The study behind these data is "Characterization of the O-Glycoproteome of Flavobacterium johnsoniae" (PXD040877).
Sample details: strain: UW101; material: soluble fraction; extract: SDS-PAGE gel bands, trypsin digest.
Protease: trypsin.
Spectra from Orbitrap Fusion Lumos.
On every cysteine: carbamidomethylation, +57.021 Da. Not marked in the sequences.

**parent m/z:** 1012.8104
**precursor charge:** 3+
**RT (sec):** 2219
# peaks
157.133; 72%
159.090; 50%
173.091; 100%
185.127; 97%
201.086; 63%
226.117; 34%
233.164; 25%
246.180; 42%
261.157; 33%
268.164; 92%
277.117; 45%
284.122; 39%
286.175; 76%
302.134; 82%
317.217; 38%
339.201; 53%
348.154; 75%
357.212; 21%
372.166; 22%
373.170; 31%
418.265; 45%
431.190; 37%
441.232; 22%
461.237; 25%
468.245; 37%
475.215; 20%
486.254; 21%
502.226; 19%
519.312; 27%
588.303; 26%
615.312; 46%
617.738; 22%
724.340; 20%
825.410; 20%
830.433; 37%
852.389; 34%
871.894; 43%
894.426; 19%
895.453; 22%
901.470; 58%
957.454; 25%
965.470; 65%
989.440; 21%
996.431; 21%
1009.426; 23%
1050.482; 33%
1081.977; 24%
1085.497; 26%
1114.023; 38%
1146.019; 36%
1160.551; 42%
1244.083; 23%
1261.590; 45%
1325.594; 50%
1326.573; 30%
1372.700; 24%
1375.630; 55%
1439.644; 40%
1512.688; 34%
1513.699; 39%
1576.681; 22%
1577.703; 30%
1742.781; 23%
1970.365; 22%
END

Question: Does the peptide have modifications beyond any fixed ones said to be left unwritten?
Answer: Yes. Modification entry: oxidation on M24.

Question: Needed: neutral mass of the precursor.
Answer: M = (m/z − 1.00728) × 3 = 3035.409 Da.

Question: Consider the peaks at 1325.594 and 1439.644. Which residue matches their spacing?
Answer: Gap: 114.050 | Match: asparagine (N) | Residue mass: 114.043

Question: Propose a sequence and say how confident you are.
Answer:
* LATAEFIGAWGLTEHNTGSDAGGM[Oxidation]NTTAVK	99%

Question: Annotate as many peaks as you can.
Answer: b2 (185.127), b3-18 (268.164), int TAE (302.134), b3 (286.175), int AEF (348.154), a2 (157.133), y10 (965.470), y10-64 (901.470), b4-18 (339.201), Imm-W (159.090), y14 (1325.594), b6-18 (615.312), y4 (418.265), y14-64 (1261.590), y2 (246.180), y13-64 (1160.551), y15 (1439.644), y16-64 13C (1513.699), int TAE-18 (284.122), y3 (317.217), y23-64^2+ (1114.023), y9-64 (830.433), b5-18 (468.245), y23^2+ (1146.019), y16-64 (1512.688), int ATAE (373.170), y5 (519.312), int AEFI (461.237), y18-64 (1742.781), int GAWG (372.166), b4 (357.212), b5 (486.254), y9 (894.426)

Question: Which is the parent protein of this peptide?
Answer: Cyclohex-1-ene-1-carbonyl-CoA dehydrogenase (Fjoh_1932, A5FIK9), residues 114 to 143.

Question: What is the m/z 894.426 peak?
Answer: mz=894.426; ion=y9; description=the last 9 residues (GGMNTTAVK), charge 1+